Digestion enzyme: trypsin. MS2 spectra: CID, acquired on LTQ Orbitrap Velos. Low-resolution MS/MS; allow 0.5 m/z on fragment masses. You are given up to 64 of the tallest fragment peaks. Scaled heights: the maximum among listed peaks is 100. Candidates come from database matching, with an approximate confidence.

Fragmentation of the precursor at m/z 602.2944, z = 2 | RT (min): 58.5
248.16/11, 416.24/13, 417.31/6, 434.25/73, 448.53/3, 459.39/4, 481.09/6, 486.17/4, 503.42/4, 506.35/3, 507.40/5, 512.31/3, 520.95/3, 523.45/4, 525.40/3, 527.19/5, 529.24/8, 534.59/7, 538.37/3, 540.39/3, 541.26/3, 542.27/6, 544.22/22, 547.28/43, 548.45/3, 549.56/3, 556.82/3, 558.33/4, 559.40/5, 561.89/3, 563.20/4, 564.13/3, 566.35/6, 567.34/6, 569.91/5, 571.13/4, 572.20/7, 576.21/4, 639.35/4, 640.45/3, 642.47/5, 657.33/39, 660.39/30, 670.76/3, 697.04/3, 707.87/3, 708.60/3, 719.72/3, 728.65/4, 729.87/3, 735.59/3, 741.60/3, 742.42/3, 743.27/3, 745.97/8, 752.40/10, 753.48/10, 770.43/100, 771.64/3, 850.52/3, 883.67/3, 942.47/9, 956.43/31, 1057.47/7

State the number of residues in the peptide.
10 residues in total.

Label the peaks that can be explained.
y2 +TQ 248.16, y3 +W 434.25, y4 +I 547.28, y5 +L 660.39, b5 544.22, b6 +L 657.33, b7 +I 770.43, b8 +W 956.43, b9 +T 1057.47, y4-H2O 529.24, y5-H2O 642.47, y8-H2O 942.47, b5-NH3 527.19, b6-H2O 639.35, b7-H2O 752.40, a7 742.42, b4 or y3-H2O 416.24, y4 M+1 548.45

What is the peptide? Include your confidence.
  GWGDQLIWTQ, 99%

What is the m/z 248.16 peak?
The peak at m/z 248.16 is the ion y2, which here means the last 2 residues (TQ), charge 1+.